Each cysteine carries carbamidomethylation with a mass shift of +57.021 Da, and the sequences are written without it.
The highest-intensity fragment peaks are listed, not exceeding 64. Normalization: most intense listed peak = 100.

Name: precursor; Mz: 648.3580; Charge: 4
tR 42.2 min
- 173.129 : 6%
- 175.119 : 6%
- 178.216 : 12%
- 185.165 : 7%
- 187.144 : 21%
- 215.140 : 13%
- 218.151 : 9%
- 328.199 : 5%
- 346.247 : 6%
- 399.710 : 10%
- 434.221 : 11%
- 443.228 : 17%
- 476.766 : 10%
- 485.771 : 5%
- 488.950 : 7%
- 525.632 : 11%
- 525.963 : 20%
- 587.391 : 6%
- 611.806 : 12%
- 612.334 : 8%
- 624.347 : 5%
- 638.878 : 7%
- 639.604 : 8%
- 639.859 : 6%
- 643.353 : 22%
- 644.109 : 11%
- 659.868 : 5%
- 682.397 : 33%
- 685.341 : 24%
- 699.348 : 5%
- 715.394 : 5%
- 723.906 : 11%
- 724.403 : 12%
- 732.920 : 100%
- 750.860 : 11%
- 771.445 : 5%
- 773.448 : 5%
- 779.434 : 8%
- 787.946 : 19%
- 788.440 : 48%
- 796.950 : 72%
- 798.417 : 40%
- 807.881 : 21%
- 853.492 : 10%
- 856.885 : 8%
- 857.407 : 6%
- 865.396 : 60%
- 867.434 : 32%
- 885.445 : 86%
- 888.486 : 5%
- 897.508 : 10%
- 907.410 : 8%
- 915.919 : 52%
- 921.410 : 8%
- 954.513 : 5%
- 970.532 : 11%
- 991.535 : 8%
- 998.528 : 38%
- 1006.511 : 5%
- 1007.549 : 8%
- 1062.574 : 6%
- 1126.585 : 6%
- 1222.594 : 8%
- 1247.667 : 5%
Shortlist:
1. VLRENADSLQTSLRPHADQLKAK - confident
Formula: C110H188N36O36
Calculated monoisotopic mass: 2589.3987 Da
Share of listed intensity explained: 58%
Bond coverage: 11 of 22
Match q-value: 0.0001
Observed mass: 2589.403 Da
Ion assignments: 218.151 = y2, 346.247 = y3, 587.391 = y5, 773.448 = y7, 638.878 = y11^2, 682.397 = y12^2, 732.920 = y13^2, 488.950 = y13^3, 796.950 = y14^2, 853.492 = y15^2, 954.513 = y17^2, 798.417 = b7, 399.710 = b7^2, 885.445 = b8, 443.228 = b8^2, 998.528 = b9, 1126.585 = b10, 723.906 = y13-18^2, 724.403 = y13-17^2, 787.946 = y14-18^2, 788.440 = y14-17^2, 888.486 = y16-17^2, 867.434 = b8-18, 434.221 = b8-18^2, 185.165 = a2, 970.532 = a9, 644.109 = precursor-17^4
Probably mixed in: ITDNMFCAGYKPGEGKR/3 at m/z 648.64, with 175.119 = y1, 215.140 = b2, 643.353 = y6, 771.445 = y7, 991.535 = y9, 1062.574 = y10

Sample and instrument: Sample species: Macaca mulatta. Protease: trypsin. The instrument in this experiment was Orbitrap Fusion Lumos; ions were fragmented by HCD.